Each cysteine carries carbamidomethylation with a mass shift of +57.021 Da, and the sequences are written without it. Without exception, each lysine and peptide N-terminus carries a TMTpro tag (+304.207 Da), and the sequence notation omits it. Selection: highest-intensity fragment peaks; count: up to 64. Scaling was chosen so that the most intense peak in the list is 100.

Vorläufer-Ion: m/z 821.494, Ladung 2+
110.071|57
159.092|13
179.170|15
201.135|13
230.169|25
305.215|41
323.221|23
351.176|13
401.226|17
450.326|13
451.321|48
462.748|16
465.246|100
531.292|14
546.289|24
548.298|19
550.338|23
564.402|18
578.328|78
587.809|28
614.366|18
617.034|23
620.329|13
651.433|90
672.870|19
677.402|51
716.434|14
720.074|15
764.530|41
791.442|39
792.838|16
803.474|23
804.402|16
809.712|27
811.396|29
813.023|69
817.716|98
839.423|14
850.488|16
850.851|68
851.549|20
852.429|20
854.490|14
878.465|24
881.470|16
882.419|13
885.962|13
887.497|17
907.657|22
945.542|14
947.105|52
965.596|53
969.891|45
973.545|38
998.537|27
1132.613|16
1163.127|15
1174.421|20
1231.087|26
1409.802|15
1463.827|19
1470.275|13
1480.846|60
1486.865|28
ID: CIVNSISLK
Match probability: 99%
Mods: only the fixed ones; Matched intensity: 35%; Bond coverage: 8 of 8; Protein match: Methionine synthase (MTR, Q99707); Residues: 467-475; Organism: Homo sapiens; Order not fixed by the main ion series: none
Ion assignments: 305.215 cleaved tag | 451.321 y1 | 465.246 b1 | 550.338 a2 | 564.402 y2 | 578.328 b2 | 651.433 y3 | 677.402 b3 | 764.530 y4 | 791.442 b4 | 851.549 y5 | 878.465 b5 | 965.596 y6 | 973.545 b6-H2O

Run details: Source organism: Homo sapiens. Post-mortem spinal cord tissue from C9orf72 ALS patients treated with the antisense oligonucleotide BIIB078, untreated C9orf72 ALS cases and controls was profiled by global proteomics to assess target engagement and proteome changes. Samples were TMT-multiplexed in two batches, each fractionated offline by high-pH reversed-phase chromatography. Sample conditions: run type: fraction series; material: spinal cord tissue; extract: high-pH reversed-phase peptide fraction; fraction: 28. Proteolysis: trypsin. The instrument in this experiment was Orbitrap Astral; ions were fragmented by HCD.